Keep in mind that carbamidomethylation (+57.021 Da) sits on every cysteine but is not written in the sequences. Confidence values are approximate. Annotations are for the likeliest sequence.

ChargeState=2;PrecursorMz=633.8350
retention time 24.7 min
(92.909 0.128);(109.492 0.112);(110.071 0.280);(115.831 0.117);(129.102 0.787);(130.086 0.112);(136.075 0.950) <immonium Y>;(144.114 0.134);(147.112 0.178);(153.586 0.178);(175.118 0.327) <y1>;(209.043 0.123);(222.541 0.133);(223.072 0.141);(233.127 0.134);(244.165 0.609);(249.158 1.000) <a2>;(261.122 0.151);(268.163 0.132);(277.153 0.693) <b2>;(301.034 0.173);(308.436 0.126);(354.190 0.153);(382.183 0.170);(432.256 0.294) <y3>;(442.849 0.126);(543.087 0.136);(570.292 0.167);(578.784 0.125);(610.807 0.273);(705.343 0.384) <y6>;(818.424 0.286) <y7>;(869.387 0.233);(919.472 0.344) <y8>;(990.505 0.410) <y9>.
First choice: YLATLASDKER
Conf.: 0.99
Modified residues: none | Matched intensity: 48% | Bonds covered: 6 of 10 | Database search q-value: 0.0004 | Source protein: Cytochrome c-552/4 domain-containing protein (NITMOv2_3615, A0A0K2GHB7) | Position in protein: 408-418 | Observed mass: 1265.655 Da

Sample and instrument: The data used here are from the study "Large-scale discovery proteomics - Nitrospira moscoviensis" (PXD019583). The sample originates from Nitrospira moscoviensis. Digestion enzyme: trypsin. Analysis was carried out on Q Exactive.